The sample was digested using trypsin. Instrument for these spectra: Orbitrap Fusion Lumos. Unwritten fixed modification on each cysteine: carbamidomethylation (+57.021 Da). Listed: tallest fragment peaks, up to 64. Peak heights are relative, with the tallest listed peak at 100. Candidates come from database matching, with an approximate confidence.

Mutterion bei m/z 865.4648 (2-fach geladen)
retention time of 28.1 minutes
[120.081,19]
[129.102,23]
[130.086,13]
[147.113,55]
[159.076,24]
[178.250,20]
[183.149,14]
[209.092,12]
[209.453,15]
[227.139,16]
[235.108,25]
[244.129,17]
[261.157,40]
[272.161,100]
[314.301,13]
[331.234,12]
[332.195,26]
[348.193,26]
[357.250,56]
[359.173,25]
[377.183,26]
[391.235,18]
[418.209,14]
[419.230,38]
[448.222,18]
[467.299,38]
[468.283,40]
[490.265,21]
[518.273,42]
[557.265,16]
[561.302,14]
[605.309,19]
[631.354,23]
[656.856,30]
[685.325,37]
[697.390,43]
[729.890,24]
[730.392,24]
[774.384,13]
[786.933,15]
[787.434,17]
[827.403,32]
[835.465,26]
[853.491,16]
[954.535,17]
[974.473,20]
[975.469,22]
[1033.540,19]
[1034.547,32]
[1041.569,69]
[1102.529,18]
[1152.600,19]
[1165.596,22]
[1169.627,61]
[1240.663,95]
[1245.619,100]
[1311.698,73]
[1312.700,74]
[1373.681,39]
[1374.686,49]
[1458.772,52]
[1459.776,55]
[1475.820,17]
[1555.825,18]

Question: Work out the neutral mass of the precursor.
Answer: The expression (m/z − 1.00728) × 2 evaluates to 1728.915 Da.

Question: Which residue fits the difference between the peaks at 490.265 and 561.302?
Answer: Here the gap is 71.037, a match for alanine (A) with its residue mass of 71.037.

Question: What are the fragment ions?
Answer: {"147.113": "y1+ +K", "357.250": "y3+ +PI", "697.390": "y6+ +PDQ", "853.491": "y7+ +R", "954.535": "y8+ +T", "1041.569": "y9+ +S", "1169.627": "y10+ +Q", "1240.663": "y11+ +A", "1311.698": "y12+ +A", "1458.772": "y13+ +F", "729.890": "y13++", "159.076": "b2+ +SA", "272.161": "b3+ +I", "419.230": "b4+ +F", "490.265": "b5+ +A", "561.302": "b6+ +A", "1033.540": "b10+", "1245.619": "b12+ +PD", "1373.681": "b13+ +Q", "129.102": "y1-H2O+", "130.086": "y1-NH3+", "467.299": "y4-H2O+", "468.283": "y4-NH3+", "1152.600": "y10-NH3+", "391.235": "a4+", "332.195": "AIF internal", "418.209": "FAAQ internal", "120.081": "immonium F", "730.392": "y13++ iso1", "1312.700": "y12+ iso1", "1374.686": "b13+ iso1", "1459.776": "y13+ iso1"}

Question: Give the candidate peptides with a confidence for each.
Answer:
1. SAIFAAQSTRPDQPIK (firm)